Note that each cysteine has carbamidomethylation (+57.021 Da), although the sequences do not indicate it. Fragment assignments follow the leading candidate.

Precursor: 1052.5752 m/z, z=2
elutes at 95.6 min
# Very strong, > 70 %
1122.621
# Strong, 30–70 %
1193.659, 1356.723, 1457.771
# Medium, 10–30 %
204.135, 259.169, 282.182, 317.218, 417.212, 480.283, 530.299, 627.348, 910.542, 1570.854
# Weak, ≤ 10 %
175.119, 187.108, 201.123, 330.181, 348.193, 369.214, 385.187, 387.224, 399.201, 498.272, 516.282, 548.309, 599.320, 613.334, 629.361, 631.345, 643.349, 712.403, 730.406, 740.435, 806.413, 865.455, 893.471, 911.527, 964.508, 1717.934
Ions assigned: 204.135: y2 +GK, 317.218: y3 +L, 480.283: y4 +Y, 627.348: y5 +F, 740.435: y6 +L, 910.542: y8 +GL, 1122.621: y10 +PD, 1193.659: y11 +A, 1356.723: y12 +Y, 1457.771: y13 +T, 1570.854: y14 +L, 1717.934: y15 +F, 187.108: b2 +VS, 387.224: b4 +LS, 282.182: b3-H2O, 369.214: b4-H2O, 516.282: b5-H2O, 629.361: b6-H2O, 893.471: b8-H2O, 964.508: b9-H2O, 201.123: int SL, 330.181: int LSF-H2O, 348.193: int LSF, 643.349: int PDGLLF
Peptide call: VSLSFLTYAPDGLLFYLGK
ID confidence: 99%
Could also be: none close
Mods: none
Chemical formula: C103H154N20O27
Calculated mass: 2103.1292 Da
Mass error: +3.1 ppm
Share of listed intensity explained: 77%
Cleavages seen: 13 of 18
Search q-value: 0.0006
Protein's organism: Pristionchus pacificus
Order not shown by the fragments: V1-S2, L3-S4, P10-D11, G12-L13, G18-K19

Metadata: Species listed for the study: Caenorhabditis briggsae and Pristionchus pacificus. Recorded for this sample: material: whole animals (gravid adults); genotype: wild type; treatment: IgG control (rabbit IgG); time: adult; extract: immunoprecipitation. Enzyme: trypsin. The instrument was Q Exactive Plus, and the fragmentation method was HCD.